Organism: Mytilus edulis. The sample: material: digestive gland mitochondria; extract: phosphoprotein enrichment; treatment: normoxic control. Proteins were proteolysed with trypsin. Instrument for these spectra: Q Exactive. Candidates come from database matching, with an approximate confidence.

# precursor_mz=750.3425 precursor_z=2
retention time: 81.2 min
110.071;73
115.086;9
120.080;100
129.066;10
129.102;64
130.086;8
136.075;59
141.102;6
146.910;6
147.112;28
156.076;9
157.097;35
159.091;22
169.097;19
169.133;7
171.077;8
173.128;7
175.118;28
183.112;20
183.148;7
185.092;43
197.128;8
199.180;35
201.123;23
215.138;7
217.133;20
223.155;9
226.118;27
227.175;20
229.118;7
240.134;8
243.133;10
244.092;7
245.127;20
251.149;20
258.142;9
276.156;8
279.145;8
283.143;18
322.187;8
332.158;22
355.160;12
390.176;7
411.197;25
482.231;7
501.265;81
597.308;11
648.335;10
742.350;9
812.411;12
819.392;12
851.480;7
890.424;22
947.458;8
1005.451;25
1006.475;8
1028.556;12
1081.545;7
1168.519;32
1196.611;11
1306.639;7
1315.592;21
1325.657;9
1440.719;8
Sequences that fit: {"SPFYDAGNFPQEK": 0.99}
Modifications: none | Formula: C69H94N16O22 | Monoisotopic mass: 1498.6729 Da | Matched intensity: 56% | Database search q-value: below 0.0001 | Source protein: Uncharacterized protein (MEDL_41028, A0A8S3T3R6) | Residues: 339-351 | Protein's organism: Mytilus edulis | Observed mass: 1498.670 Da | Order taken from the database: S1-P2, G7-N8, P10-Q11
Matched peaks: 120.080 -> imm. F, 501.265 -> y4, 129.102 -> y1-H2O, 136.075 -> imm. Y, 185.092 -> b2, 157.097 -> a2, 1168.519 -> y10, 147.112 -> y1, 226.118 -> PQ internal, 1005.451 -> y9, 332.158 -> b3, 890.424 -> y8, 1315.592 -> y11, 217.133 -> PF-CO internal, 245.127 -> PF internal, 355.160 -> PQE internal, 819.392 -> y7, 648.335 -> y5, 129.066 -> AG internal, 258.142 -> y2-H2O, 130.086 -> y1-NH3, 276.156 -> y2, 244.092 -> DAG internal, 390.176 -> AGNF internal